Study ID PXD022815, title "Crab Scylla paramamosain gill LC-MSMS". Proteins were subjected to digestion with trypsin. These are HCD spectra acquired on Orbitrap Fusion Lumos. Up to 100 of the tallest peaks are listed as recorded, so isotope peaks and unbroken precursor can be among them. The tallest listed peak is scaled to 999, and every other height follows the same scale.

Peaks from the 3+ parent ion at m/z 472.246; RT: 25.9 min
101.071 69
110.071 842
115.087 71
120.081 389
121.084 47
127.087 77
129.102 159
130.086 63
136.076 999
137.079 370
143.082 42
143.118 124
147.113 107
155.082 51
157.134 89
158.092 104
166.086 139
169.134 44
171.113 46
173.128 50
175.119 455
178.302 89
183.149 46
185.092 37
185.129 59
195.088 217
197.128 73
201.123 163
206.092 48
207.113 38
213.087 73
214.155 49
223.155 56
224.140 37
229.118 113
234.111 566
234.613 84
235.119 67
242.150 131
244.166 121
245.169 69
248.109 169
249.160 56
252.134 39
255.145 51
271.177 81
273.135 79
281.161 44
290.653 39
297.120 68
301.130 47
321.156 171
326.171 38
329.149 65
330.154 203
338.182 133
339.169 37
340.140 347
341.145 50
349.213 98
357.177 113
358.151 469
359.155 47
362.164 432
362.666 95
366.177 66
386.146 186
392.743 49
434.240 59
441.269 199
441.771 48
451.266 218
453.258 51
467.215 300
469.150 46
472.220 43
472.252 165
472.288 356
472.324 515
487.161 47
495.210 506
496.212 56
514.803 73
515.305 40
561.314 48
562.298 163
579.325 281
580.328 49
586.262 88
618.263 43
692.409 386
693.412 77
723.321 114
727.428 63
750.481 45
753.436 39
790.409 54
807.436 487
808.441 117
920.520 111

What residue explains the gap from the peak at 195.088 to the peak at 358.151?
Spacing 163.063 -> tyrosine (Y), residue mass 163.063.

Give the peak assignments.
101.071 -> immonium Q, 110.071 -> immonium H, 136.076 -> immonium Y, 158.092 -> y1-NH3+, 175.119 -> y1+, 195.088 -> b2+, 201.123 -> internal-ID-CO, 214.155 -> internal-IQ-CO, 229.118 -> internal-ID, 242.150 -> internal-IQ, 248.109 -> b4++, 273.135 -> internal-YH-CO, 301.130 -> internal-YH, 321.156 -> y2-NH3+, 330.154 -> a3+, 338.182 -> y2+, 340.140 -> b3-H2O+, 341.145 -> b3-H2O+ isotope, 357.177 -> internal-DIQ, 358.151 -> b3+, 359.155 -> b3+ isotope, 362.164 -> b6++, 362.666 -> b6++ isotope, 366.177 -> internal-HID, 434.240 -> y3-NH3+, 451.266 -> y3+, 467.215 -> a4+, 495.210 -> b4+, 496.212 -> b4+ isotope, 561.314 -> y4-H2O+, 562.298 -> y4-NH3+, 579.325 -> y4+, 580.328 -> y4+ isotope, 692.409 -> y5+, 693.412 -> y5+ isotope, 723.321 -> b6+, 790.409 -> y6-NH3+, 807.436 -> y6+, 808.441 -> y6+ isotope, 920.520 -> y7+

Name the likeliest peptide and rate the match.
{"HGYHIDIQLYR": "99%"}

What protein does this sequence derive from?
Uncharacterized protein (O3P69_011594, A0AAW0T7K5), residues 178 to 188.

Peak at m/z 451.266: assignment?
m/z 451.266: y3+, the last 3 residues (LYR), charge 1+.